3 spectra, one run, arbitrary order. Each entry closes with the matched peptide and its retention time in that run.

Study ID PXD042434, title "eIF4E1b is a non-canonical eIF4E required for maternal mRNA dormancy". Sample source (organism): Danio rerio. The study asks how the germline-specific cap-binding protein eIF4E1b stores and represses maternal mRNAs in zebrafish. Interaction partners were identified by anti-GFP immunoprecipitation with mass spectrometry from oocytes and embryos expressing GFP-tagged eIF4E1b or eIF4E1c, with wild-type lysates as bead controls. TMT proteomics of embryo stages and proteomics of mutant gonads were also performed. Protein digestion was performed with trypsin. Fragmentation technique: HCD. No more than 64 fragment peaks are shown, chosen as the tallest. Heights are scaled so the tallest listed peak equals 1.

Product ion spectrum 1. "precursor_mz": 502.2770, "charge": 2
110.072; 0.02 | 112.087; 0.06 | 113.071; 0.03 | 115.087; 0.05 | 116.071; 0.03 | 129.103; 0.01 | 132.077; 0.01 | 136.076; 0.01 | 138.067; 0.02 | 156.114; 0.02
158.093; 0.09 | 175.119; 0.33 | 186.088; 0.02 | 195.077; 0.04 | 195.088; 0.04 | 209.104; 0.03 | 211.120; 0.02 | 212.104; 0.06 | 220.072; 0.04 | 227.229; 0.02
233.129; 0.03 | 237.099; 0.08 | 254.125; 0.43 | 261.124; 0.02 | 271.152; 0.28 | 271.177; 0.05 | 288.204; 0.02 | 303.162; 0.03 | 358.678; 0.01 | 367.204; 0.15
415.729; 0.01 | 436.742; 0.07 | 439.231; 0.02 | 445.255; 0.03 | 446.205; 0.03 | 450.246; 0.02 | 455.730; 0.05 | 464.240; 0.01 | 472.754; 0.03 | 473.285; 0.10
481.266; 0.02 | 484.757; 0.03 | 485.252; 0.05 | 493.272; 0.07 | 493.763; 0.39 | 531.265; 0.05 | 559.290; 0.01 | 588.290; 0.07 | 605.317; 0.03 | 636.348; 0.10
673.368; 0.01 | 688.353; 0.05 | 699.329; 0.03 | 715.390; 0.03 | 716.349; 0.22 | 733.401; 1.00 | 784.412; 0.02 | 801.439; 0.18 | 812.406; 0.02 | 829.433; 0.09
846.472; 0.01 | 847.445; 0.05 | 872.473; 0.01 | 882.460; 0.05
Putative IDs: {"NRPYGQLR": "high"}
Peak annotations:
110.072; 0.02 = ? | 112.087; 0.06 = R-NH3 immonium | 113.071; 0.03 = ? | 115.087; 0.05 = ? | 116.071; 0.03 = ? | 129.103; 0.01 = ? | 132.077; 0.01 = ? | 136.076; 0.01 = Y immonium | 138.067; 0.02 = ? | 156.114; 0.02 = ?
158.093; 0.09 = y1-NH3 | 175.119; 0.33 = y1 | 186.088; 0.02 = internal GQ | 195.077; 0.04 = ? | 195.088; 0.04 = ? | 209.104; 0.03 = ? | 211.120; 0.02 = ? | 212.104; 0.06 = ? | 220.072; 0.04 = ? | 227.229; 0.02 = ?
233.129; 0.03 = internal PY-CO | 237.099; 0.08 = ? | 254.125; 0.43 = b2-NH3 | 261.124; 0.02 = internal PY | 271.152; 0.28 = b2 | 271.177; 0.05 = y2-NH3 | 288.204; 0.02 = y2 | 303.162; 0.03 = ? | 358.678; 0.01 = b6 2+ | 367.204; 0.15 = y6 2+
415.729; 0.01 = ? | 436.742; 0.07 = y7-NH3 2+ | 439.231; 0.02 = ? | 445.255; 0.03 = y7 2+ | 446.205; 0.03 = internal PYGQ | 450.246; 0.02 = ? | 455.730; 0.05 = ? | 464.240; 0.01 = ? | 472.754; 0.03 = ? | 473.285; 0.10 = y4
481.266; 0.02 = ? | 484.757; 0.03 = ? | 485.252; 0.05 = ? | 493.272; 0.07 = prec-H2O 2+ | 493.763; 0.39 = prec-NH3 2+ | 531.265; 0.05 = b4 | 559.290; 0.01 = internal PYGQL | 588.290; 0.07 = b5 | 605.317; 0.03 = ? | 636.348; 0.10 = y5
673.368; 0.01 = ? | 688.353; 0.05 = a6 | 699.329; 0.03 = b6-NH3 | 715.390; 0.03 = ? | 716.349; 0.22 = b6 | 733.401; 1.00 = y6 | 784.412; 0.02 = ? | 801.439; 0.18 = a7 | 812.406; 0.02 = b7-NH3 | 829.433; 0.09 = b7
846.472; 0.01 = ? | 847.445; 0.05 = ? | 872.473; 0.01 = y7-NH3 | 882.460; 0.05 = ?
tR = 18.2 min

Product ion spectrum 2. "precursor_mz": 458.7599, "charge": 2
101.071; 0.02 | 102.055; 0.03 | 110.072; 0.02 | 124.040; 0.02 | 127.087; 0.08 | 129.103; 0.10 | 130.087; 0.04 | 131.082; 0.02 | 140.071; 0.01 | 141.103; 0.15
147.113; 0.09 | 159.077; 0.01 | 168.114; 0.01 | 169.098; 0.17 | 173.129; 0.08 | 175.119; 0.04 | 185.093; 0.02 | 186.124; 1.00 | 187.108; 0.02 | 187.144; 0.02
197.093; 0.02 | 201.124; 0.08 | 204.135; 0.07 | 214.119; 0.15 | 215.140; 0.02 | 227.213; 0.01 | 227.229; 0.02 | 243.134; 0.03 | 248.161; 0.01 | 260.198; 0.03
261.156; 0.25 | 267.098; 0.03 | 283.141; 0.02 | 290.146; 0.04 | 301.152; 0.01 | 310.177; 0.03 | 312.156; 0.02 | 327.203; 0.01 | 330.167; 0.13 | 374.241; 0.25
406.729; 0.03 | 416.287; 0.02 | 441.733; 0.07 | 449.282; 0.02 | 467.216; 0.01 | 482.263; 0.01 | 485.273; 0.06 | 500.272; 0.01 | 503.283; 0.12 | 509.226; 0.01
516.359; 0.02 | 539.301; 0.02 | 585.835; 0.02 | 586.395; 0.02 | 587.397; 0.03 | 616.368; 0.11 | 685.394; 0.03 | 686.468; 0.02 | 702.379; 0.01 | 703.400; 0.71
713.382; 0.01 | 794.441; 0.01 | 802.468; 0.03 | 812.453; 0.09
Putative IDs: {"NVSLELGGK": "high"}
Peak annotations:
101.071; 0.02 = ? | 102.055; 0.03 = E immonium | 110.072; 0.02 = ? | 124.040; 0.02 = ? | 127.087; 0.08 = ? | 129.103; 0.10 = y1-H2O | 130.087; 0.04 = y1-NH3 | 131.082; 0.02 = ? | 140.071; 0.01 = ? | 141.103; 0.15 = ?
147.113; 0.09 = y1 | 159.077; 0.01 = ? | 168.114; 0.01 = ? | 169.098; 0.17 = ? | 173.129; 0.08 = internal SL-CO | 175.119; 0.04 = ? | 185.093; 0.02 = ? | 186.124; 1.00 = a2 | 187.108; 0.02 = y2-NH3 | 187.144; 0.02 = ?
197.093; 0.02 = b2-NH3 | 201.124; 0.08 = internal SL | 204.135; 0.07 = y2 | 214.119; 0.15 = b2 | 215.140; 0.02 = internal LE-CO | 227.213; 0.01 = ? | 227.229; 0.02 = ? | 243.134; 0.03 = internal LE | 248.161; 0.01 = ? | 260.198; 0.03 = ?
261.156; 0.25 = y3 | 267.098; 0.03 = ? | 283.141; 0.02 = b3-H2O | 290.146; 0.04 = ? | 301.152; 0.01 = b3 | 310.177; 0.03 = ? | 312.156; 0.02 = internal SLE-H2O | 327.203; 0.01 = ? | 330.167; 0.13 = internal SLE | 374.241; 0.25 = y4
406.729; 0.03 = ? | 416.287; 0.02 = ? | 441.733; 0.07 = ? | 449.282; 0.02 = ? | 467.216; 0.01 = ? | 482.263; 0.01 = ? | 485.273; 0.06 = y5-H2O | 500.272; 0.01 = ? | 503.283; 0.12 = y5 | 509.226; 0.01 = ?
516.359; 0.02 = ? | 539.301; 0.02 = ? | 585.835; 0.02 = ? | 586.395; 0.02 = ? | 587.397; 0.03 = ? | 616.368; 0.11 = y6 | 685.394; 0.03 = y7-H2O | 686.468; 0.02 = ? | 702.379; 0.01 = ? | 703.400; 0.71 = y7
713.382; 0.01 = b7 | 794.441; 0.01 = ? | 802.468; 0.03 = y8 | 812.453; 0.09 = ?
tR = 46.2 min

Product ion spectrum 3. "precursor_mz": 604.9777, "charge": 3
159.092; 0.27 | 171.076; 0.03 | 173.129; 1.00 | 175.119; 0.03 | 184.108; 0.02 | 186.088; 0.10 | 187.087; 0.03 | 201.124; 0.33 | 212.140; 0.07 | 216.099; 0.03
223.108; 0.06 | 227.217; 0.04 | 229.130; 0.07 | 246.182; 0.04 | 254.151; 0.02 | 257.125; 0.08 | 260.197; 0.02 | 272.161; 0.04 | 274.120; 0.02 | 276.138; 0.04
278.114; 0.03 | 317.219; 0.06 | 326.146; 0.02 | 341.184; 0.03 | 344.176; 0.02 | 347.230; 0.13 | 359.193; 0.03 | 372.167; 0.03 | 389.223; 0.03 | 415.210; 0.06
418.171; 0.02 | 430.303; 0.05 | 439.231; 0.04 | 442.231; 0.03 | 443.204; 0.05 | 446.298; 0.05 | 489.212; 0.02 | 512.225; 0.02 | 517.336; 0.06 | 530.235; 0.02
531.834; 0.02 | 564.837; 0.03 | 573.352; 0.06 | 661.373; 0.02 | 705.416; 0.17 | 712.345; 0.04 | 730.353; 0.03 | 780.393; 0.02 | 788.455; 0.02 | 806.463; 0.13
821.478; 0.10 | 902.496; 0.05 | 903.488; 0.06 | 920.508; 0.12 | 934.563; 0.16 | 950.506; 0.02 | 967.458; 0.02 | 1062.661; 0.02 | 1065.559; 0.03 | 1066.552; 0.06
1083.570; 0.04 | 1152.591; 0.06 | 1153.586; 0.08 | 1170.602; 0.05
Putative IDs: {"TVAGGAWSYNTTSAVTVK": "high"}
Peak annotations:
159.092; 0.27 = W immonium | 171.076; 0.03 = ? | 173.129; 1.00 = a2 | 175.119; 0.03 = ? | 184.108; 0.02 = ? | 186.088; 0.10 = internal AGG | 187.087; 0.03 = ? | 201.124; 0.33 = b2 | 212.140; 0.07 = ? | 216.099; 0.03 = internal NT
223.108; 0.06 = ? | 227.217; 0.04 = ? | 229.130; 0.07 = ? | 246.182; 0.04 = y2 | 254.151; 0.02 = b3-H2O | 257.125; 0.08 = internal AGGA | 260.197; 0.02 = ? | 272.161; 0.04 = b3 | 274.120; 0.02 = internal WS | 276.138; 0.04 = ?
278.114; 0.03 = internal YN | 317.219; 0.06 = ? | 326.146; 0.02 = ? | 341.184; 0.03 = ? | 344.176; 0.02 = ? | 347.230; 0.13 = y3 | 359.193; 0.03 = internal TSAV | 372.167; 0.03 = internal GGAW | 389.223; 0.03 = ? | 415.210; 0.06 = ?
418.171; 0.02 = ? | 430.303; 0.05 = ? | 439.231; 0.04 = b6-H2O | 442.231; 0.03 = ? | 443.204; 0.05 = ? | 446.298; 0.05 = y4 | 489.212; 0.02 = ? | 512.225; 0.02 = ? | 517.336; 0.06 = y5 | 530.235; 0.02 = ?
531.834; 0.02 = ? | 564.837; 0.03 = ? | 573.352; 0.06 = ? | 661.373; 0.02 = ? | 705.416; 0.17 = y7 | 712.345; 0.04 = b8-H2O | 730.353; 0.03 = b8 | 780.393; 0.02 = ? | 788.455; 0.02 = y8-H2O | 806.463; 0.13 = y8
821.478; 0.10 = ? | 902.496; 0.05 = y9-H2O | 903.488; 0.06 = y9-NH3 | 920.508; 0.12 = y9 | 934.563; 0.16 = ? | 950.506; 0.02 = ? | 967.458; 0.02 = ? | 1062.661; 0.02 = ? | 1065.559; 0.03 = y10-H2O | 1066.552; 0.06 = y10-NH3
1083.570; 0.04 = y10 | 1152.591; 0.06 = y11-H2O | 1153.586; 0.08 = y11-NH3 | 1170.602; 0.05 = y11
tR = 68.0 min